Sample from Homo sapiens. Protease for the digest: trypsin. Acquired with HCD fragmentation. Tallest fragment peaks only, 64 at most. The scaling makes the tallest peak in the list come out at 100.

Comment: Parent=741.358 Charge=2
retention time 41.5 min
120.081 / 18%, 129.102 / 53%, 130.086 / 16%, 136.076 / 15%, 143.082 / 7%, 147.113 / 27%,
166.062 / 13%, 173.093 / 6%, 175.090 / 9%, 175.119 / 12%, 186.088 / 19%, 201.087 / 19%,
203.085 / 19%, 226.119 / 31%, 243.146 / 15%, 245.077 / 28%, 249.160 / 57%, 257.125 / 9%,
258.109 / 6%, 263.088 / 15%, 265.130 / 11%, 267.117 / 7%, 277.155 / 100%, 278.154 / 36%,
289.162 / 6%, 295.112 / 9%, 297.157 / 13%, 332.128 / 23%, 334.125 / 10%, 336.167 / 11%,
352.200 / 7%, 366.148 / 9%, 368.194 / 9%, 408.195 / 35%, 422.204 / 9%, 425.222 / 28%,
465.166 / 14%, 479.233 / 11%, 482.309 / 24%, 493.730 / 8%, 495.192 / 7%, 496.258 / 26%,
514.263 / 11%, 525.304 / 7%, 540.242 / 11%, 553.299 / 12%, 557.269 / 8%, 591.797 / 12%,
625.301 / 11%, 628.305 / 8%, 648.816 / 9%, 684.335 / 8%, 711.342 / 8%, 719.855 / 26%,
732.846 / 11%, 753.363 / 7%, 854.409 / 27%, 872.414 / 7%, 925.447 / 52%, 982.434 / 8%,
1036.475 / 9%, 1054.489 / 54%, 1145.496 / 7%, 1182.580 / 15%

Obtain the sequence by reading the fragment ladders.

The precursor at m/z 741.358 with charge 2+ has a neutral mass of 1480.701 Da.

Reading the y ions from the C-terminus, with water plus a proton (19.018) as the start:
y1 147.113: +128.095 = K
y2 278.154: +131.041 = M
y3 425.222: +147.068 = F
y4 496.258: +71.036 = A
y5 625.301: +129.043 = E
y6 753.363: +128.062 = Q
y7 854.409: +101.046 = T
y8 925.447: +71.038 = A
y9 1054.489: +129.042 = E
y10 1182.580: +128.091 = K
MH+ minus the last y ion: 299.13 = an unassigned stretch

b ladder, read from the N-terminal end, beginning with a proton (1.007):
b2 186.088: +185.081 = a gap consistent with A + N, or G + Q
b(n) 557.269: +371.181 = an unassigned stretch
b(n) 628.305: +71.036 = A

Between the cleavages of b 186.088 and y 1182.580, by the precursor mass: 114.05 = N

From these steps alone: [185.081 Da]NKEATQEAFMK.

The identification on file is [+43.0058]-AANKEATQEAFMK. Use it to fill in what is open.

185.081 = [+43.0058]-AA (calculated 185.080)
Calculated mass 1480.698 Da; observed 1480.701 Da.

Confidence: confident
Peak assignments: 147.11: y1+, 278.15: y2+, 425.22: y3+, 496.26: y4+, 625.30: y5+, 753.36: y6+, 854.41: y7+, 925.45: y8+, 1054.49: y9+, 1182.58: y10+, 591.80: y10++, 648.82: y11++, 684.34: y12++, 186.09: b2+, 557.27: b5+, 628.31: b6+, 493.73: b9++, 129.10: y1-H2O+, 130.09: y1-NH3+, 408.20: y3-NH3+, 479.23: y4-NH3+, 1036.48: y9-H2O+, 540.24: b5-NH3+, 711.34: b7-H2O+, 732.85: precursor-NH3++, 173.09: internal AT, 201.09: internal EA, 243.15: internal NK, 258.11: internal QE, 120.08: immonium F